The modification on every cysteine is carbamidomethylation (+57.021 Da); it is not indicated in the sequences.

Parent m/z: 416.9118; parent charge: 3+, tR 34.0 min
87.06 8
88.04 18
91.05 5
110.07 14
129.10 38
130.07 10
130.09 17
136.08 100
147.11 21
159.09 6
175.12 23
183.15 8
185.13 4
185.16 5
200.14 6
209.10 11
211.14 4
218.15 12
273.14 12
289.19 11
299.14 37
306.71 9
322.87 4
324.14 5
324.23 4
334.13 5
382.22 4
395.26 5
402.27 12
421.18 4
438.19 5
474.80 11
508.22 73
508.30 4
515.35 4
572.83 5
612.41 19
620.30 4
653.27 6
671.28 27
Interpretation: NWHAKPILAAK 0.99
Mods: none; Error: -0.2 ppm; Explained intensity: 37%; Protein's organism: Bacillus atrophaeus; Observed mass: 1247.714 Da
Marked peaks: 129.10 [y(1)-H2O+], 147.11 [y(1)+], 612.41 [y(6)+], 130.09 [y(1)-NH3+], 110.07 [H immonium], 402.27 [y(4)+], 218.15 [y(2)+], 273.14 [a(2)+], 474.80 [y(9)++], 289.19 [y(3)+], 306.71 [y(6)++], 87.06 [a(1)+], 159.09 [W immonium], 200.14 [y(2)-H2O+], 395.26 [internal PILA], 438.19 [b(3)+], 515.35 [y(5)+], 324.23 [internal PIL]

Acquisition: Material from Bacillus atrophaeus ATCC 9372 was analysed. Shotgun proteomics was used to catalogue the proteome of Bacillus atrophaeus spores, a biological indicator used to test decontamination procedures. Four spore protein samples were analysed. The sample: strain: ATCC 9372; material: spores; extract: SDS-PAGE single band, trypsin digest. The peptides result from digestion with trypsin. MS used: Q Exactive HF.